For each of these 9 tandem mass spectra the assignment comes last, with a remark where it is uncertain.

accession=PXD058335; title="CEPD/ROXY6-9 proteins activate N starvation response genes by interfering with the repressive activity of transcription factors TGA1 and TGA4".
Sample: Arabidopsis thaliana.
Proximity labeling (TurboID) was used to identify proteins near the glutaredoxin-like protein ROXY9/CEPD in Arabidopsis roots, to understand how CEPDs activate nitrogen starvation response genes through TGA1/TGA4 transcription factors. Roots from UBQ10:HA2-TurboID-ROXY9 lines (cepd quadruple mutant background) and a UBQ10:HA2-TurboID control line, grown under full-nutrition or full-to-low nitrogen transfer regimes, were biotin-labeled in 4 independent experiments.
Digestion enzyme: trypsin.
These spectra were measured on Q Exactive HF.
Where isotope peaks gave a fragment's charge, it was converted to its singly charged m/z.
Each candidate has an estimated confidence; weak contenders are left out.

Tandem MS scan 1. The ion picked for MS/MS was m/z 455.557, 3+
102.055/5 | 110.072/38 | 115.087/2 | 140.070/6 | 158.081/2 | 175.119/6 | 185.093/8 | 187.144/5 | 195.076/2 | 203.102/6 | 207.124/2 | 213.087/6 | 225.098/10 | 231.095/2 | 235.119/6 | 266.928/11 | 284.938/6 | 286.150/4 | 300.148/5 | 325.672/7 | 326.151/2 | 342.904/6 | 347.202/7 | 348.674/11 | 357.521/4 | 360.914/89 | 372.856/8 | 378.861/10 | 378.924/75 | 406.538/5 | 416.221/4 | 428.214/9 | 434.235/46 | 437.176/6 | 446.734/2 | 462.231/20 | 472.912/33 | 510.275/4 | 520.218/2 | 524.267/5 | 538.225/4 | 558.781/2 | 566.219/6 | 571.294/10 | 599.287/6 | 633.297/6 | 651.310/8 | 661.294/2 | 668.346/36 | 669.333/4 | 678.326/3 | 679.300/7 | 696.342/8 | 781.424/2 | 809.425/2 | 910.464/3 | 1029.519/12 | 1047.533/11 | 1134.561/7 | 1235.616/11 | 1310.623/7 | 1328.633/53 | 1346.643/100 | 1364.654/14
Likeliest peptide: ETSHTLPHS[Formyl]ATR (75%)
Neutral mass: 1363.649 Da
Assigned peaks: 110.072 [Imm-H], 462.231 [y4], 1364.654 [prec], 1029.519 [y9-18], 1235.616 [y11], 1047.533 [y9], 348.674 [y6^2], 378.861 [y10^3], 651.310 [b6-18], 696.342 [y6], 1134.561 [y10], 347.202 [y3], 203.102 [a2], 175.119 [y1], 599.287 [y5], 437.176 [b4-18], 213.087 [b2-18], 102.055 [a1], 300.148 [y5^2], 524.267 [y9^2], 538.225 [b5-18], 910.464 [y8], 678.326 [y6-18], 231.095 [b2], 446.734 [y8-18^2], 809.425 [y7], 558.781 [y10-18^2]

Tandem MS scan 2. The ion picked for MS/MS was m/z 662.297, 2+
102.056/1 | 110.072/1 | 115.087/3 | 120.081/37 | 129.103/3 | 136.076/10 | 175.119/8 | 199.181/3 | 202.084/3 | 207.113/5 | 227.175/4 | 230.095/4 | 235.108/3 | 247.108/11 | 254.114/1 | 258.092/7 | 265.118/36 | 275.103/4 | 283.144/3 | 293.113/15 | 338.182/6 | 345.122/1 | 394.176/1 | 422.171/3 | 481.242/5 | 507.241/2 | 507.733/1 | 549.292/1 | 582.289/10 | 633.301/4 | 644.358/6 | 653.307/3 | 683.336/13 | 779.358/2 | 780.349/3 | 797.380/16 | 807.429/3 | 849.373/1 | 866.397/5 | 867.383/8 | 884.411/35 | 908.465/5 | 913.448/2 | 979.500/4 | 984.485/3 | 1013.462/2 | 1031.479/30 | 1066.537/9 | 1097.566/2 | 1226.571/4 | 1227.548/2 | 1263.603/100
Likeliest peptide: EYFSNTTE[Methyl]YR (90%)
Neutral mass: 1322.579 Da | Stretches of unproven order: E1-Y2
Assigned peaks: 120.081 [Imm-F], 265.118 [a2], 884.411 [y7], 1031.479 [y8], 797.380 [y6], 293.113 [b2], 683.336 [y5], 582.289 [y4], 136.076 [Imm-Y], 175.119 [y1], 867.383 [y7-17], 338.182 [y2], 207.113 [internal-FS-28], 866.397 [y7-18], 481.242 [y3], 275.103 [b2-18], 780.349 [y6-17], 235.108 [internal-FS], 422.171 [b3-18], 202.084 [internal-SN], 1013.462 [y8-18], 507.241 [y8-18^2], 507.733 [y8-17^2], 102.056 [a1]

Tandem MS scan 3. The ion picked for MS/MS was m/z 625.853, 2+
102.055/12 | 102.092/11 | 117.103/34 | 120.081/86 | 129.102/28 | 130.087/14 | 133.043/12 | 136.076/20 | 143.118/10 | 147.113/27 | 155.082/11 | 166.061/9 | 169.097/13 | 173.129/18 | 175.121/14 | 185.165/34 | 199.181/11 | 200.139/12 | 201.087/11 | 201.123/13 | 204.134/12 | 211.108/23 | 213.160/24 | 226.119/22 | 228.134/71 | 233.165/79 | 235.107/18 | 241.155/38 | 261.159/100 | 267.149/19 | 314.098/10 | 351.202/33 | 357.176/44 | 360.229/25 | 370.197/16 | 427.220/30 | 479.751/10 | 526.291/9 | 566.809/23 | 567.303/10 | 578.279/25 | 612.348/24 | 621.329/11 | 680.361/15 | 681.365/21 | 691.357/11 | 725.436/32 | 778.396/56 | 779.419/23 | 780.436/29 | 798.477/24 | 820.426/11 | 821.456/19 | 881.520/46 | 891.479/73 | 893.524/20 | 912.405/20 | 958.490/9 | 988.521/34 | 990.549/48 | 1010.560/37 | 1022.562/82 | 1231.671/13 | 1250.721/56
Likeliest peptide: FLVISIGTGS[Formyl]TK (40%) or FLVISIGTGST[Formyl]K (25%) or FLVISIGT[Formyl]GSTK (25%)
Neutral mass: 1249.691 Da
Assigned peaks for the first candidate: 261.159 [b2], 120.081 [Imm-F], 233.165 [a2], 891.479 [y9], 778.396 [y8], 990.549 [y10], 129.102 [y1-18], 147.113 [y1], 360.229 [b3], 578.279 [y6], 130.087 [y1-17], 691.357 [y7]

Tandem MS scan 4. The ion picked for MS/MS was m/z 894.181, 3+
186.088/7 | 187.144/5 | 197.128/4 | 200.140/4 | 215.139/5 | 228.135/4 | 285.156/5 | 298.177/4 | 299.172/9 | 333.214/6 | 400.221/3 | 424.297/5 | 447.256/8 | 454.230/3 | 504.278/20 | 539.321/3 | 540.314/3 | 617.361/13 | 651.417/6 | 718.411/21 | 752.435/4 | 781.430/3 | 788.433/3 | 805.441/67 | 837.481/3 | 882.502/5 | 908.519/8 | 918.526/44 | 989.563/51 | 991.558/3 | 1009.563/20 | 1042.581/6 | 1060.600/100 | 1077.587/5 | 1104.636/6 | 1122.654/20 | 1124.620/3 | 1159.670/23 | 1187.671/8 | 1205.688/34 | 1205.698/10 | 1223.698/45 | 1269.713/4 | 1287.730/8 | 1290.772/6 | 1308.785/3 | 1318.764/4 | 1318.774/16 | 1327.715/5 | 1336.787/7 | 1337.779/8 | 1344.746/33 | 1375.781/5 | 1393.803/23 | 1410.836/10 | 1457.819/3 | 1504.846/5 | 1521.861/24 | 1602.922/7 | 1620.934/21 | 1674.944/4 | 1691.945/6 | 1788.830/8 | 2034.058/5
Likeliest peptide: KPVVNLGGE[Methyl]TLTIGQVAAISTIGNSVK (85%)
Neutral mass: 2679.521 Da | Stretches of unproven order: K1-L6, G7-E9, S25-K27
Assigned peaks: 1060.600 [y11], 805.441 [y8], 989.563 [y10], 1223.698 [b12], 918.526 [y9], 1205.688 [b12-18], 1344.746 [y14], 1521.861 [b15], 1393.803 [b14], 1159.670 [y12], 718.411 [y7], 1620.934 [b16], 1122.654 [b11], 1009.563 [b10], 504.278 [y5], 1318.774 [b13-18], 617.361 [y6], 299.172 [internal-IGQ], 908.519 [b9], 1287.730 [y13], 447.256 [y4], 186.088 [internal-GQ], 1336.787 [b13], 1602.922 [b16-18], 651.417 [b6], 1042.581 [y11-18], 1104.636 [b11-18], 333.214 [y3], 215.139 [internal-TL], 285.156 [internal-NLG], 1504.846 [b15-17], 1327.715 [y14-17], 187.144 [internal-TL-28], 1375.781 [b14-18], 200.140 [internal-NL-28], 752.435 [b15-18^2], 228.135 [internal-NL], 1269.713 [y13-18], 1674.944 [b17-17], 197.128 [internal-PV], 991.558 [b10-18], 1457.819 [y15], 400.221 [internal-TIGQ], 1308.785 [a13], 837.481 [b17-18^2]

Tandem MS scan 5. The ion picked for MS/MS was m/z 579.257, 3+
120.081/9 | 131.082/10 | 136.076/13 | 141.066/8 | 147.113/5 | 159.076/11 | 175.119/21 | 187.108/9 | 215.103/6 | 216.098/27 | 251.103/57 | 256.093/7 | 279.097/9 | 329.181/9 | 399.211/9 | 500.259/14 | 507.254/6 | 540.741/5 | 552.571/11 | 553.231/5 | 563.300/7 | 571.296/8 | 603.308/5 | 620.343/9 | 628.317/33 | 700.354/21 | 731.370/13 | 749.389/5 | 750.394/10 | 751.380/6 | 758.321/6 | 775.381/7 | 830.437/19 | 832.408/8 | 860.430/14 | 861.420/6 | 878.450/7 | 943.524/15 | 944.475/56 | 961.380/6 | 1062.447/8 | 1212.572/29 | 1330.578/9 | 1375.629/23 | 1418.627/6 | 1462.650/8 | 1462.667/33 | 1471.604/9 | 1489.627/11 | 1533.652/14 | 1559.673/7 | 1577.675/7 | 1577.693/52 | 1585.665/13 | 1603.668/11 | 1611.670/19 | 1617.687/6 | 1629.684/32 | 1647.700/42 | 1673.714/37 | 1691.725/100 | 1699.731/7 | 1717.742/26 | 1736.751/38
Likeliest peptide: none found
Neutral mass: 1734.749 Da

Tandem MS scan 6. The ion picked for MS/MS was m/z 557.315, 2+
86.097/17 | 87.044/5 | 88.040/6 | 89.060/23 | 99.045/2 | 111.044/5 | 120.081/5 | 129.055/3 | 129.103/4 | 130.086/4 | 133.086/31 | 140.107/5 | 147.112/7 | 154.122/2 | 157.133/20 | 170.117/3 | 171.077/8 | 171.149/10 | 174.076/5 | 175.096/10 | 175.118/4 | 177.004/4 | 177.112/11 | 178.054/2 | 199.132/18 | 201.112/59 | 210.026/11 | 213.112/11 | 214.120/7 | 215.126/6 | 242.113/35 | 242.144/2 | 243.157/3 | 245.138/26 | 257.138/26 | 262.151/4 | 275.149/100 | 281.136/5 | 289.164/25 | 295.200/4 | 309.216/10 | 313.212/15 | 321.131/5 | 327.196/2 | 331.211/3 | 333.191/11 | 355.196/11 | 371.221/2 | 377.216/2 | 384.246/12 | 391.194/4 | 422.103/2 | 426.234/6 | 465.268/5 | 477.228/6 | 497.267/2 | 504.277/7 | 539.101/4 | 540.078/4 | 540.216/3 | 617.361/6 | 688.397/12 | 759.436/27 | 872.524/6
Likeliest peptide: [Formyl]-AAAIAAILESR (85%)
Neutral mass: 1112.615 Da | Stretches of unproven order: A1-A2
Assigned peaks: 242.113 [b3], 759.436 [y7], 86.097 [Imm-L/I], 688.397 [y6], 355.196 [b4], 171.077 [b2], 214.120 [a3], 504.277 [y4], 426.234 [b5], 617.361 [y5], 872.524 [y8], 391.194 [y3], 262.151 [y2], 175.118 [y1], 497.267 [b6]

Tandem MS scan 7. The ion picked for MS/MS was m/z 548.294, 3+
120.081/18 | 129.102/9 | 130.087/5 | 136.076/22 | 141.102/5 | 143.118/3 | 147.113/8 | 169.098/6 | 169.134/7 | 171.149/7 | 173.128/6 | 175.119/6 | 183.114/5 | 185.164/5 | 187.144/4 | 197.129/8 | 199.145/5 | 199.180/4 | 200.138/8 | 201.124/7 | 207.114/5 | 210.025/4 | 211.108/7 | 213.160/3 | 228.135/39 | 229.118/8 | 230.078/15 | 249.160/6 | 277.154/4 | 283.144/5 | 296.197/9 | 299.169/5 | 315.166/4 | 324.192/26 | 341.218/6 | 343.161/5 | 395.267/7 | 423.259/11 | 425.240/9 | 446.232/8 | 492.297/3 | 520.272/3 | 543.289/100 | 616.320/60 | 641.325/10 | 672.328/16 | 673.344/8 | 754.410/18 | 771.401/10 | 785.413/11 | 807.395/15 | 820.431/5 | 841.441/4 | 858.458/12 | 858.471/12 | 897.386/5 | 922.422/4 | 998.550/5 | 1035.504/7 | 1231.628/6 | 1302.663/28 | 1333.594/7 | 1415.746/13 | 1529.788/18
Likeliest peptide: INIAPVLDPAPSSAQK and a sodium ion in place of a proton (+21.982 Da), position not fixed by the fragments (90%)
Neutral mass: 1641.860 Da
Assigned peaks: 616.320 [y12^2], 228.135 [b2], 1302.663 [y13], 324.192 [b3-17], 1529.788 [y15], 1415.746 [y14], 858.471 [b8], 785.413 [y8], 129.102 [y1-18], 200.138 [a2], 147.113 [y1], 211.108 [b2-17], 1035.504 [y10], 1231.628 [y12], 341.218 [b3], 130.087 [y1-17], 343.161 [internal-APSS], 299.169 [internal-NIA], 922.422 [y9], 841.441 [b8-17], 520.272 [y5]

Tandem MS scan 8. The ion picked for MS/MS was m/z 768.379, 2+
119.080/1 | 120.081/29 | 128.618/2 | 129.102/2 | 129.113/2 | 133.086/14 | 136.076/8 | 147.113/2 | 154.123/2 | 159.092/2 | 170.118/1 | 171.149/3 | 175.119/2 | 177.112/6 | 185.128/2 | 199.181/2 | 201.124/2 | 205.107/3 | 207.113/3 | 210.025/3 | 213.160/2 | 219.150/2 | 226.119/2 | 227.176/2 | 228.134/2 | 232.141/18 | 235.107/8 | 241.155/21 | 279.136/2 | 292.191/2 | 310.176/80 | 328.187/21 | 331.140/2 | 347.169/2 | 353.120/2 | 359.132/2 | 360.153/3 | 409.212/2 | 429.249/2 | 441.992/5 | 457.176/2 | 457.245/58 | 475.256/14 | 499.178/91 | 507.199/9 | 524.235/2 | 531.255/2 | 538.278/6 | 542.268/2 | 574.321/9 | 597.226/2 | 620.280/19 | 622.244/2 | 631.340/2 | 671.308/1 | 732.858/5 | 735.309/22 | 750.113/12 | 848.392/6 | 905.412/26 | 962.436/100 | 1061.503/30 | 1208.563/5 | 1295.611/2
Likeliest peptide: [Formyl]-IVSFVGGIDLC[Carbamidomethyl]DGR (75%) or [Formyl]-IVSFVGGLDLC[Carbamidomethyl]DGR (10%)
Neutral mass: 1534.743 Da
Assigned peaks for the first candidate: 962.436 [y9], 310.176 [b3-18], 457.245 [b4-18], 1061.503 [y10], 120.081 [Imm-F], 905.412 [y8], 735.309 [y6], 241.155 [b2], 328.187 [b3], 620.280 [y5], 232.141 [y2], 475.256 [b4], 507.199 [y4], 574.321 [b5], 235.107 [internal-SF], 848.392 [y7], 1208.563 [y11], 207.113 [internal-SF-28], 175.119 [y1], 228.134 [internal-GGI], 1295.611 [y12], 213.160 [a2], 129.113 [Imm-R], 631.340 [b6], 347.169 [y3], 531.255 [y10^2]

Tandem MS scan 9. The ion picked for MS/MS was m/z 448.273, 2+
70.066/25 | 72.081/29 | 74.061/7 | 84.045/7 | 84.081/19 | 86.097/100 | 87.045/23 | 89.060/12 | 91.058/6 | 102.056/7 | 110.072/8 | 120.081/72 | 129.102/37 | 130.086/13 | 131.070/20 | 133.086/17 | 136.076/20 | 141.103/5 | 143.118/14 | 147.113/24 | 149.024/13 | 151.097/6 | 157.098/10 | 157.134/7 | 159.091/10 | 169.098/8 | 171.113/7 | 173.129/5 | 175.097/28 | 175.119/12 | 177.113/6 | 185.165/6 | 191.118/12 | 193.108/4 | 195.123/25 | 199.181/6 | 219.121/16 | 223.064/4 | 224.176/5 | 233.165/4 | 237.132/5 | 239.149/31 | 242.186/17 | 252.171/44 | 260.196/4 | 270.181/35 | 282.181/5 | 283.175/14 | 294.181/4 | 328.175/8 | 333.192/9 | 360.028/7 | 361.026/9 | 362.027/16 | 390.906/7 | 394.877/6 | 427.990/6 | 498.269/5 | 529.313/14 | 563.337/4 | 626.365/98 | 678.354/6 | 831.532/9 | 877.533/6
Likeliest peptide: [Formyl]-KLPPVWK (60%) or K[Formyl]LPPVWK (30%)
Neutral mass: 894.531 Da
Assigned peaks for the first candidate: 86.097 [Imm-L/I], 626.365 [y5], 252.171 [b2-18], 129.102 [a1], 270.181 [b2], 72.081 [Imm-V], 70.066 [Imm-P], 147.113 [y1], 84.081 [Imm-K-17], 242.186 [a2], 529.313 [y4], 130.086 [y1-17], 157.098 [b1], 159.091 [Imm-W], 333.192 [y2], 282.181 [b5^2], 294.181 [internal-PPV]